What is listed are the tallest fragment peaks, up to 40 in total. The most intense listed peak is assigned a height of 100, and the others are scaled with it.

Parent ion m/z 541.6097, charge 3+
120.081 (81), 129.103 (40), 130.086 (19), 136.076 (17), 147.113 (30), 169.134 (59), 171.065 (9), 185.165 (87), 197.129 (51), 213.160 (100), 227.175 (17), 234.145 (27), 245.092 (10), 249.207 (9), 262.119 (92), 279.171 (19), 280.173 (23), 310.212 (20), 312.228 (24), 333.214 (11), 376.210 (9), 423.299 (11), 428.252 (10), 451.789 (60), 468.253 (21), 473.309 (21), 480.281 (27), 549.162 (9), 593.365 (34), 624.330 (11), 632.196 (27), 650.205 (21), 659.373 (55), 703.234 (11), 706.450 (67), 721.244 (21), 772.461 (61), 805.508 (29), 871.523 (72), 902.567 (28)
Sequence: C(+57.02)GSEDTAPVIIFVSK (confident)
Modified residues: carbamidomethylation on C1
Chemical formula: C71H115N17O24S
Calculated monoisotopic mass: 1621.8022 Da
Error: +3.1 ppm
Matched intensity: 44%
Precursor neutral mass: 1621.807 Da
Peak labels: 120.081 [imm. F], 129.103 [y1-18], 130.086 [y1-17], 147.113 [y1], 234.145 [y2], 310.212 [int PVI], 333.214 [y3], 423.299 [int PVII], 451.789 [y8^2], 473.309 [int VIIF], 480.281 [y4], 549.162 [b5], 593.365 [y5], 632.196 [b6-18], 650.205 [b6], 703.234 [b7-18], 706.450 [y6], 721.244 [b7], 805.508 [y7], 902.567 [y8]

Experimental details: The specimen is from Homo sapiens. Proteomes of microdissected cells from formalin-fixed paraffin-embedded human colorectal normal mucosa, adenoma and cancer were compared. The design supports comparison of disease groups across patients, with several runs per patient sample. Experimental condition: material: colorectal tissue, microdissected cells (FFPE); clinical group: adenoma. Cleavage enzyme: trypsin. Precursors were fragmented using HCD.